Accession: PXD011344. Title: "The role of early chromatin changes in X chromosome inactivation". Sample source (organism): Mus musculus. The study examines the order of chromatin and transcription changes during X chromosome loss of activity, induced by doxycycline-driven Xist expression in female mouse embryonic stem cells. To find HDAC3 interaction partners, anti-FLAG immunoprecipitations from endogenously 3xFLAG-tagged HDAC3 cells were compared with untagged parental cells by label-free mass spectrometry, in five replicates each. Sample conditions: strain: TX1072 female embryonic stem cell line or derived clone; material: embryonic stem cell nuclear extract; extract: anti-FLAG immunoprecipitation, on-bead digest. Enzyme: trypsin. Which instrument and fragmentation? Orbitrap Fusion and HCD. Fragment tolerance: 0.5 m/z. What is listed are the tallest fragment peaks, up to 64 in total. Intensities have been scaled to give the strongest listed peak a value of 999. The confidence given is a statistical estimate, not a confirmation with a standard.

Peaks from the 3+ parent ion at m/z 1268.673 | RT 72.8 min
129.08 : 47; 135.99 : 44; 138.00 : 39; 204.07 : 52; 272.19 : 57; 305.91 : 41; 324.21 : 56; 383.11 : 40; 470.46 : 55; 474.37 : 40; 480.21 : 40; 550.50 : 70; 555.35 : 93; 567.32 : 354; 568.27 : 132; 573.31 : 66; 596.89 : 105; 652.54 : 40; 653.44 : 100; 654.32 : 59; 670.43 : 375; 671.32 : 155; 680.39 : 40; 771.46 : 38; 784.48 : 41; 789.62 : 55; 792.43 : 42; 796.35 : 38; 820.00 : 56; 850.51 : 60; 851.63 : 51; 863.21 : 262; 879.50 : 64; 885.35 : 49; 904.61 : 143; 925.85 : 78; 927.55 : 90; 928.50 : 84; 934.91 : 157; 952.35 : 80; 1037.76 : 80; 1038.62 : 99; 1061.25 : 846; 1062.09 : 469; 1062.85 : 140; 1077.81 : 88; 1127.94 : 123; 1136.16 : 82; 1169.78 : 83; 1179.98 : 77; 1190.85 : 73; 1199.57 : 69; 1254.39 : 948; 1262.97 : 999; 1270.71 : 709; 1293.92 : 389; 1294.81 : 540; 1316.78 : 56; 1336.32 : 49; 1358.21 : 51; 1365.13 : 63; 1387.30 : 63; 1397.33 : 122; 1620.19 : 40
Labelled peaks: b5 (670.43), y5 (567.32), b19(2+) (934.91), b5 isotope (671.32), y5 isotope (568.27), b5-NH3 (653.44), b4 (555.35), b30-H2O(3+) or b30-NH3(3+) (927.55), y11 (1077.81), b25(2+) (1169.78), y12 (1190.85), y8 (850.51), y2 (272.19), y4 (470.46), a1 (129.08), y6 (680.39)
Match: RRLEDQAAAPSSGGLGSLTPSAAGSTSSLAGVGLLPPTPR selected as M+1 (confidence 80%); RRLEDQ(+0.98)AAAPSSGGLGSLTPSAAGSTSSLAGVGLLPPTPR (confidence 5%)
Deamidation and a 13C precursor both add about 1 Da.
Source protein: KN motif and ankyrin repeat domain-containing protein 2 (Kank2, Q8BX02)
Neutral mass: 3802.997 Da (M+1 peak)